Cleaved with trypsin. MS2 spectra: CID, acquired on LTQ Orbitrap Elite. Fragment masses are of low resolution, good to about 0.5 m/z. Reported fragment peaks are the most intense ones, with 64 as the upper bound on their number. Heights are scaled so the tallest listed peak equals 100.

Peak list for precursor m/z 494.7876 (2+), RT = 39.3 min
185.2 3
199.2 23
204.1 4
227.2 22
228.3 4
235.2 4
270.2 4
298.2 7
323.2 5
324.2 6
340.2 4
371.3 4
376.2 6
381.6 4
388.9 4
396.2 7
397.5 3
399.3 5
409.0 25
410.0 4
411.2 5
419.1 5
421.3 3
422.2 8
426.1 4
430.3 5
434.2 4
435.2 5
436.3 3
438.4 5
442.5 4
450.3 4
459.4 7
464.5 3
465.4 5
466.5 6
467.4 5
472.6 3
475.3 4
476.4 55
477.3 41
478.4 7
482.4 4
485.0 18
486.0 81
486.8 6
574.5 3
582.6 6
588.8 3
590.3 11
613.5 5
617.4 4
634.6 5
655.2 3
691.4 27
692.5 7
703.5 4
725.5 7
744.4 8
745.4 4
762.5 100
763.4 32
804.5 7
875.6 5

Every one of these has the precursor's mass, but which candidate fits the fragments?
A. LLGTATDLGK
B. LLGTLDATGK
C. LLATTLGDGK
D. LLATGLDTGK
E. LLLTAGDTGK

Option C. The number of matched b and y ions is 6 for A, 8 for B, 12 for C, 10 for D and 8 for E.

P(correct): 0.99
Marked peaks:
* 199.2 = a2
* 204.1 = y2
* 227.2 = b2
* 270.2 = a3
* 298.2 = b3
* 371.3 = a4
* 376.2 = y4
* 399.3 = b4
* 486.0 = precursor-H2O 2+
* 590.3 = y6
* 613.5 = b6
* 691.4 = y7
* 692.5 = y7 isotope
* 744.4 = y8-H2O
* 762.5 = y8
* 763.4 = y8 isotope